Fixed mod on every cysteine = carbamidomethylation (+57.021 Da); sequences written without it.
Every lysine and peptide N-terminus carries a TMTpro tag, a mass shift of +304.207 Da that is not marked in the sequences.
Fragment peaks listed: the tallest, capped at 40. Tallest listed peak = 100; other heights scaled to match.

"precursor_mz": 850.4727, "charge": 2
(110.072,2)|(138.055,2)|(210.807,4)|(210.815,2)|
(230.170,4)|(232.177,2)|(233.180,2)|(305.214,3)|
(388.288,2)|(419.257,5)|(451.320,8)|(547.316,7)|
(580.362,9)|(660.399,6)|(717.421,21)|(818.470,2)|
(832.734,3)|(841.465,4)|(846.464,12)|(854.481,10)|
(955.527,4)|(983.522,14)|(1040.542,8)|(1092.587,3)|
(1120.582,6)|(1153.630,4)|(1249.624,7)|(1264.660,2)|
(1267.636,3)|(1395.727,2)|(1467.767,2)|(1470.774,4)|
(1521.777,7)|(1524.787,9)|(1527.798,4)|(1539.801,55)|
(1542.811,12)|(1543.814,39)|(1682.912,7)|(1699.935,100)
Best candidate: NQLGEHHEK
Match confidence: very high, 99%
Intensity explained: 59%; Protein: Clustered mitochondria protein homolog (CLUH, A0A9F5MW97); Observed mass: 1698.931 Da
Fragment assignments:
110.072: immonium H
305.214: cleaved tag
419.257: b1
451.320: y1
547.316: b2
580.362: y2
660.399: b3
717.421: b4
818.470: a5
841.465: prec-H2O(2+)
846.464: b5
854.481: y4
955.527: a6
983.522: b6
1040.542: y6
1092.587: a7
1120.582: b7
1153.630: y7
1249.624: b8
1264.660: y8-NH3
1699.935: prec

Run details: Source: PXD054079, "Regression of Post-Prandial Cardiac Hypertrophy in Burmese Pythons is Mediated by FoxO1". organism=Python bivittatus. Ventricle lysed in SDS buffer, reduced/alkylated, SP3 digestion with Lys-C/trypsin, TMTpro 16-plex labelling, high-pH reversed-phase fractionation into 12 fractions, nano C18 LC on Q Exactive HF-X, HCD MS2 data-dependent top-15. Experimental condition: material: heart ventricle tissue; mixed: pooled feeding timepoints (TMT multiplex). enzyme=trypsin. MS used: Q Exactive HF-X. Fragment m/z values are singly charged equivalents where a charge could be assigned, and as recorded otherwise.